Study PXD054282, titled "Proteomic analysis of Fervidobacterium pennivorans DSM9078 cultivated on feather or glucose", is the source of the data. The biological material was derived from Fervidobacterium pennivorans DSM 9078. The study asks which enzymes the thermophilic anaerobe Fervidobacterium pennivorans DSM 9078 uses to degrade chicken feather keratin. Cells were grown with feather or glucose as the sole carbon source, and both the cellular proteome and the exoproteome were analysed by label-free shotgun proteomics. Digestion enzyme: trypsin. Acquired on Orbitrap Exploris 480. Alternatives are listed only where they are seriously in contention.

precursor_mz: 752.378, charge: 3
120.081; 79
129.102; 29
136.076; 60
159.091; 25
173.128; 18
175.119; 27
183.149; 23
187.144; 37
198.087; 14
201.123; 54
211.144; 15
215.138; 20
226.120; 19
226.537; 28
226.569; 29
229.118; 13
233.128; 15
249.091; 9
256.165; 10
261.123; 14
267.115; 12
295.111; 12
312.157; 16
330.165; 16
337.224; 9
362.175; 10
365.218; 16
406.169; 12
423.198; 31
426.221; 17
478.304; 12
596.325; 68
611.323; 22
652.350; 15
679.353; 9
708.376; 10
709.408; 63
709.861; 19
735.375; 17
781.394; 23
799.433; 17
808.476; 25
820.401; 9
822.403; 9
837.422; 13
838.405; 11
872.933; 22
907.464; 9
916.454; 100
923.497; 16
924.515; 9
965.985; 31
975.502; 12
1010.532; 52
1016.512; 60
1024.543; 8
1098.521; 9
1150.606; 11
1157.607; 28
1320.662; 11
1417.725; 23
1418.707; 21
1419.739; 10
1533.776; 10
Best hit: LTM[Oxidation]FTIDPYFSDVIGINHR (firm)
Elemental formula: C103H155N25O30S; Intensity explained: 40%; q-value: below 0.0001; From protein: 3-oxoacyl-(Acyl-carrier-protein) synthase III (Ferpe_0636, H9UB72); Neutral mass: 2254.112 Da; Residues the ladder does not order: L1-T2, F4-D7, G15-I16, N17-H18
Fragment ions:
ion	m/z
imm F	120.081
imm Y	136.076
y1	175.119
a2	187.144
b2	215.138
int TID-H2O	312.157
int TID	330.165
b3	362.175
y3	426.221
y5	596.325
y6	709.408
y7	808.476
b7-H2O	820.401
b7	838.405
y8	923.497
y9	1010.532
b9	1098.521
y10	1157.607
y11	1320.662
y12	1417.725